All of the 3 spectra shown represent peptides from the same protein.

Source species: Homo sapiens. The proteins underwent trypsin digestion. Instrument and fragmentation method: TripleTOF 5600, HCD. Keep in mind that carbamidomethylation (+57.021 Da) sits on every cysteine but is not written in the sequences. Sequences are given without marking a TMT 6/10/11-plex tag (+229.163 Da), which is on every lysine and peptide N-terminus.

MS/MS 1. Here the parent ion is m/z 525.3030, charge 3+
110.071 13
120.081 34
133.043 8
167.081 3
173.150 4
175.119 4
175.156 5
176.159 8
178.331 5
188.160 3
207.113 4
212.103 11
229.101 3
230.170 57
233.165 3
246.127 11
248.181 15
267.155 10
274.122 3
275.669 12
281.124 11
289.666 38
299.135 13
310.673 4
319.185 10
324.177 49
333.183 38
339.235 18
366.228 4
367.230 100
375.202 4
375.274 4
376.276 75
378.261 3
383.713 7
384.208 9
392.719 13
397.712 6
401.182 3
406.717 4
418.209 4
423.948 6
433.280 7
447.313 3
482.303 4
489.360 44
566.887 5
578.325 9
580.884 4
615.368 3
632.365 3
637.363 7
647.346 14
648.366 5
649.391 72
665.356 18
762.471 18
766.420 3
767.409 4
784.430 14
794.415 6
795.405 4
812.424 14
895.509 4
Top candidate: HPNSFICLK
P(correct): 0.99
Assigned peaks: 376.28 y1; 489.36 y2; 649.39 y3; 762.47 y4; 367.23 b1; 578.33 b3; 289.67 b3(2+); 665.36 b4; 333.18 b4(2+); 812.42 b5; 406.72 b5(2+); 632.37 y3-NH3; 647.35 b4-H2O; 324.18 b4-H2O(2+); 794.42 b5-H2O; 795.41 b5-NH3; 397.71 b5-H2O(2+); 339.24 a1; 637.36 a4; 784.43 a5; 212.10 internal PN; 246.13 internal IC-CO; 274.12 internal IC; 281.12 internal PNS-H2O; 299.14 internal PNS; 110.07 imm H; 120.08 imm F; 133.04 imm C(cam); 230.17 tag ion

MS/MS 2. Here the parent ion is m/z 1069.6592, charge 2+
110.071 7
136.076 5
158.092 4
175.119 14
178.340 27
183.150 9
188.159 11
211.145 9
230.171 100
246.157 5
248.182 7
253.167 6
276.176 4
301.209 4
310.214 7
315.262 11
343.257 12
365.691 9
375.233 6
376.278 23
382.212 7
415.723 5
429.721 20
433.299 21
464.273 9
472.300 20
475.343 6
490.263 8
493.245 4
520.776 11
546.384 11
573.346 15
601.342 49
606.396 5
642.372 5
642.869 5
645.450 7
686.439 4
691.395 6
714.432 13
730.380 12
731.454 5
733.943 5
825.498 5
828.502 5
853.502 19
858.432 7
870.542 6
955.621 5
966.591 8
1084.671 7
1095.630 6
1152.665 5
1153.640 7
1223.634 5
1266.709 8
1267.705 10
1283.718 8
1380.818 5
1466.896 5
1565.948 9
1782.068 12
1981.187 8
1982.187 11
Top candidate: IEEIRLEGNPIVLGK
P(correct): 0.99
Assigned peaks: 376.28 y1; 433.30 y2; 546.38 y3; 645.45 y4; 343.26 b1; 472.30 b2; 601.34 b3; 714.43 b4; 870.54 b5; 1283.72 b9; 642.37 b9(2+); 853.50 b13(2+); 825.50 y13-NH3(2+); 966.59 b6-NH3; 1095.63 b7-NH3; 1152.67 b8-NH3; 1266.71 b9-NH3; 315.26 a1; 573.35 a3; 310.21 internal PIV; 382.21 internal GNPI; 230.17 tag ion; 642.87 b9(2+) isotope; 1267.71 b9-NH3 isotope

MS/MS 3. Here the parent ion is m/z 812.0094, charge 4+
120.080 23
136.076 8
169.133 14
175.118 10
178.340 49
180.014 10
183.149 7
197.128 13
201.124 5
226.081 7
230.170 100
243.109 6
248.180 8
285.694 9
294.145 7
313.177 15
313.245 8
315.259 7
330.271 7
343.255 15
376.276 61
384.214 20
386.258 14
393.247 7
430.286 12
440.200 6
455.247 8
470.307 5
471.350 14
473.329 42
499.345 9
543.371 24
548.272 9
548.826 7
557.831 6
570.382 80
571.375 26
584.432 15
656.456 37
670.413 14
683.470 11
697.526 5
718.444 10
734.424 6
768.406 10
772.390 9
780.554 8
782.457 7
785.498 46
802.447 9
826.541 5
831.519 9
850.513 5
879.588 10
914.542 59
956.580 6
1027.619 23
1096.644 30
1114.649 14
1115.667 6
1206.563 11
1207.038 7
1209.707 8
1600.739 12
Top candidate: LSLLEELSLAENQLLKLPVLPPK
P(correct): 0.99
Assigned peaks: 376.28 y1; 473.33 y2; 570.38 y3; 285.69 y3(2+); 683.47 y4; 879.59 y6; 343.26 b1; 430.29 b2; 543.37 b3; 656.46 b4; 785.50 b5; 914.54 b6; 1027.62 b7; 1114.65 b8; 1096.64 b8-H2O; 315.26 a1; 169.13 internal PV-CO; 197.13 internal PV; 201.12 internal SL; 243.11 internal NQ; 471.35 internal LK; 584.43 internal LLK; 230.17 tag ion

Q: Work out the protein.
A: Mimecan (OGN, P20774).

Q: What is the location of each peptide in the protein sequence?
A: LSLLEELSLAENQLLKLPVLPPK (166-188), IEEIRLEGNPIVLGK (267-281), HPNSFICLK (282-290).

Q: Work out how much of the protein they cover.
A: Residue count: 47 covered of 298 total (16%).